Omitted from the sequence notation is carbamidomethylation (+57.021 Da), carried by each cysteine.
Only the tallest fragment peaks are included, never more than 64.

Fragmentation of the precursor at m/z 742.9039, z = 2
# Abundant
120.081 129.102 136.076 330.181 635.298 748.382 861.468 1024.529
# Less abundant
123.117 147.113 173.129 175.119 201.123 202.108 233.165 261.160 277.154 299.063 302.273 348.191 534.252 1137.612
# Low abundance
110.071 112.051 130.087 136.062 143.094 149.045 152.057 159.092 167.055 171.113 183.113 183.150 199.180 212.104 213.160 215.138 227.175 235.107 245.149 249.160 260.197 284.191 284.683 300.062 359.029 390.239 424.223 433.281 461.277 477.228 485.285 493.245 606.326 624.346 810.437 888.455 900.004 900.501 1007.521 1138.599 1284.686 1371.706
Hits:
  LSFLYLLTGNTDK [secure]
PTMs: none | Elemental formula: C69H109N15O21 | Calculated monoisotopic mass: 1483.7922 Da | Matched intensity: 70% | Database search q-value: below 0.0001 | Protein's organism: Ectocarpus siliculosus | Measured neutral mass: 1483.793 Da | Residues the ladder does not order: N10-D12
Assignments: y1 at 147.113, y4 at 477.228, y5 at 534.252, y6 at 635.298, y7 at 748.382, y8 at 861.468, y9 at 1024.529, y10 at 1137.612, y11 at 1284.686, y12 at 1371.706, b2 at 201.123, b3 at 348.191, b4 at 461.277, y1-H2O at 129.102, y1-NH3 at 130.087, b2-H2O at 183.113, b3-H2O at 330.181, b5-H2O at 606.326, a2 at 173.129, a4 at 433.281, internal LL-CO at 199.180, internal LT at 215.138, internal LL at 227.175, internal FL-CO at 233.165, internal SF at 235.107, internal LY-CO at 249.160, internal FL at 261.160, internal LY at 277.154, internal LYL at 390.239, internal FLY at 424.223, immonium F at 120.081, immonium Y at 136.076

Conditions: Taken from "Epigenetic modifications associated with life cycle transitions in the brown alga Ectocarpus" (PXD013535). The sample under study is from Ectocarpus siliculosus. Conditions of this sample: strain: Ec32; material: histones from isolated nuclei; extract: acid-extracted histones, SDS-PAGE gel band, protease digest. Digested with trypsin. Precursors were fragmented using HCD; instrument: Q Exactive HF-X.